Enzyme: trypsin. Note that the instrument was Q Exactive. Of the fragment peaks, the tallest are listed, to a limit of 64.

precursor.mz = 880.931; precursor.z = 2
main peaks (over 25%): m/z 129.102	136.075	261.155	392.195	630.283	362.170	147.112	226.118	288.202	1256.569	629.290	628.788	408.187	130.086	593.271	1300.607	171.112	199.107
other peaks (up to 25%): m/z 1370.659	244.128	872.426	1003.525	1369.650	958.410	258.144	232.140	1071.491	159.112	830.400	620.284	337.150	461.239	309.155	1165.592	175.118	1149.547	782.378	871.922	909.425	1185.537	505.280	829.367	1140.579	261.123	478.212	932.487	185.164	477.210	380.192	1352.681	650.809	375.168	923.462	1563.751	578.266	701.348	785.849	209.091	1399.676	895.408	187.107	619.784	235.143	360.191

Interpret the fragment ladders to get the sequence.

Taking the precursor at m/z 880.931 with its charge of 2+, we get a neutral mass of 1759.847 Da.

The y series goes from the C-terminus, and its starting value is water plus a proton (19.018):
y1 147.112: +128.094 = K
y2 261.155: +114.043 = N
y3 392.195: +131.040 = M
y4 505.280: +113.085 = L/I
y(n) 932.487: +427.207 = a gap that this step does not resolve
y(n) 1003.525: +71.038 = A
y(n) 1140.579: +137.054 = H
y(n) 1300.607: +160.028 = C(+57.02)
y(n) 1399.676: +99.069 = V
Between the last y ion and the whole peptide (MH+): 361.18 = a gap that this step does not resolve

Beginning at a proton (1.007), read the b ions from the N-terminus:
b2 199.107: +198.100 = a gap that fits P + T (order open)
b3 362.170: +163.063 = Y
b4 461.239: +99.069 = V
b(n) 829.367: +368.128 = a gap that this step does not resolve
b(n) 958.410: +129.043 = E
b(n) 1071.491: +113.081 = L/I
b(n) 1185.537: +114.046 = N
b(n) 1256.569: +71.032 = A
b(n) 1369.650: +113.081 = L/I
From the last b ion up to MH+ less water: 373.19 = a gap that this step does not resolve

That gives {198.100}YVC[+57.0215]HAELNALMNK; these steps do not settle the rest. L = Leu or Ile.

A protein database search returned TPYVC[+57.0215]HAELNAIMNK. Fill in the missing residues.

198.100 = TP (calculated 198.100)
Calculated mass 1759.839 Da; observed 1759.847 Da.

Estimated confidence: 99%
Peak annotations:
mz,ion
147.112,y1+
261.155,y2+
392.195,y3+
505.280,y4+
932.487,y8+
1003.525,y9+
1140.579,y10+
1300.607,y11+
650.809,y11++
1399.676,y12+
830.400,y14++
199.107,b2+
362.170,b3+
461.239,b4+
829.367,b7+
958.410,b8+
1071.491,b9+
1185.537,b10+
593.271,b10++
1256.569,b11+
628.788,b11++
1369.650,b12+
129.102,y1-H2O+
130.086,y1-NH3+
244.128,y2-NH3+
375.168,y3-NH3+
619.784,b11-H2O++
171.112,a2+
871.922,parent-H2O++
261.123,int PY
360.191,int PYV
136.075,immonium Y
620.284,b11-H2O++ isotope
629.290,b11++ isotope
872.426,parent-H2O++ isotope
1370.659,b12+ isotope